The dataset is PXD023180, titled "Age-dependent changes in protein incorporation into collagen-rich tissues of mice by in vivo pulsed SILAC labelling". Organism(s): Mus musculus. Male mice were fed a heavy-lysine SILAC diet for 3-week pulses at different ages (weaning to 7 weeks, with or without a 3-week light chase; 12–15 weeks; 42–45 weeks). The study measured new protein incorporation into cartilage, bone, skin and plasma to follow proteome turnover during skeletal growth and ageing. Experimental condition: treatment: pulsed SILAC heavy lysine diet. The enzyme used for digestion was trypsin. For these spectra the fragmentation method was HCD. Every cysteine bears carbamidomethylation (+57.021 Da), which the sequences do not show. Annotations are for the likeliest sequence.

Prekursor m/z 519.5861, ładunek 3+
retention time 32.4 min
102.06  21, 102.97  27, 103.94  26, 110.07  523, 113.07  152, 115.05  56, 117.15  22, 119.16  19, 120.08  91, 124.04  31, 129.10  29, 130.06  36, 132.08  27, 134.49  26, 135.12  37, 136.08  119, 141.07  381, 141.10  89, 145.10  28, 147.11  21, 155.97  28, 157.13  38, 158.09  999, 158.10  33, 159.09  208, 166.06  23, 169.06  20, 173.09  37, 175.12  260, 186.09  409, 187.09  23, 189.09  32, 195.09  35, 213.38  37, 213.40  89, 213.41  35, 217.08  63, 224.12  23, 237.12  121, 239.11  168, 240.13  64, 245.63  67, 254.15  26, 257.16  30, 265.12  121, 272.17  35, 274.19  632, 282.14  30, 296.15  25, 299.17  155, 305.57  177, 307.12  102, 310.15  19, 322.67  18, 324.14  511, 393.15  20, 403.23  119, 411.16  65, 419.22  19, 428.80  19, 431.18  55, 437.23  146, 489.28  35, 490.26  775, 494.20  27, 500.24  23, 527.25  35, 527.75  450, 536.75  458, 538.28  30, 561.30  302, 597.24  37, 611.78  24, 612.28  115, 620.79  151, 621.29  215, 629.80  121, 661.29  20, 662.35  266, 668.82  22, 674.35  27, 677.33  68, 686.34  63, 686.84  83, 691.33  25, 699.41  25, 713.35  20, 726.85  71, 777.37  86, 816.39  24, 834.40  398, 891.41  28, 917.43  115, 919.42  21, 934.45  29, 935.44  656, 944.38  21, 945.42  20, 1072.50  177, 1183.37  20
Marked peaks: 175.12: y1, 274.19: y2, 403.23: y3, 490.26: y4, 245.63: y4(2+), 561.30: y5, 662.35: y6, 777.37: y7, 834.40: y8, 935.44: y9, 1072.50: y10, 536.75: y10(2+), 629.80: y11(2+), 686.34: y12(2+), 186.09: b2, 299.17: b3, 257.16: y2-17, 237.12: y4-17(2+), 322.67: y6-18(2+), 816.39: y8-18, 917.43: y9-18, 527.75: y10-18(2+), 620.79: y11-18(2+), 621.29: y11-17(2+), 677.33: y12-18(2+), 713.35: y13-17(2+), 169.06: b2-17, 282.14: b3-17, 158.09: a2, 145.10: internal-TA-28, 173.09: internal-TA, 189.09: internal-DT-28, 217.08: internal-DT, 239.11: internal-HT, 296.15: internal-WH-28, 324.14: internal-WH, 411.16: internal-HTGD, 437.23: internal-LWH, 538.28: internal-LWHT, 110.07: imm(H), 159.09: imm(W), 187.09: b2 isotope, 686.84: y12(2+) isotope
Matches: {"NALWHTGDTASQ[+0.9840]VR": "confident, 99%"}
Modified residues: deamidation on Q12
Error: -0.9 ppm
Intensity explained: 76%
Bond coverage: 12 of 13
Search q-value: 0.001